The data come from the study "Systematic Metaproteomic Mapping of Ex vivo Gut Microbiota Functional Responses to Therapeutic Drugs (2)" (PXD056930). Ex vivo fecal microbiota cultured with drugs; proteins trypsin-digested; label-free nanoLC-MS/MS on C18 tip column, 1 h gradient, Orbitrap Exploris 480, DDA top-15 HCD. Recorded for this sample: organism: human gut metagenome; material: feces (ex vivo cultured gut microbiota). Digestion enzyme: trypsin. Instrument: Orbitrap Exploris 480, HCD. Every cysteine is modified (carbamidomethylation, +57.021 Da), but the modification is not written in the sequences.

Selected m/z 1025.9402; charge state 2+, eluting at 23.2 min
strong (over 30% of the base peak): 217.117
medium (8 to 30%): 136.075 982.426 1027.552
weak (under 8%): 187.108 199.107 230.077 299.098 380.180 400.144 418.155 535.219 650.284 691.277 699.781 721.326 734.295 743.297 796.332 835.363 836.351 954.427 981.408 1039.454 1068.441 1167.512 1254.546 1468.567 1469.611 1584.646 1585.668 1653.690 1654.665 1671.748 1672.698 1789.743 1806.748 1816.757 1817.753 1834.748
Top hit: VSPNDHANFGQSTNDSYPT
Confidence: 99%
Other candidates: none found
Chemical formula: C86H123N25O34
Precursor error: -0.3 ppm
Matched intensity: 77%
Measured neutral mass: 2049.866 Da
Residues the ladder does not order: V1-S2, P3-N4, D5-H6, T13-D15, P18-T19
Labelled peaks: y2+ 217.117 | imm. Y 136.075 | b9+ 982.426 | b11+ 1167.512 | y3+ 380.180 | b17-NH3+ 1817.753 | b8+ 835.363 | b17+ 1834.748 | b7+ 721.326 | a17+ 1806.748 | y2-H2O+ 199.107 | b10+ 1039.454 | b6+ 650.284 | y15+ 1653.690 | b2+ 187.108 | b17-H2O+ 1816.757 | b12+ 1254.546 | b16-NH3+ 1654.665 | internal STND 418.155 | b16++ 836.351 | internal ND 230.077 | b15+ 1584.646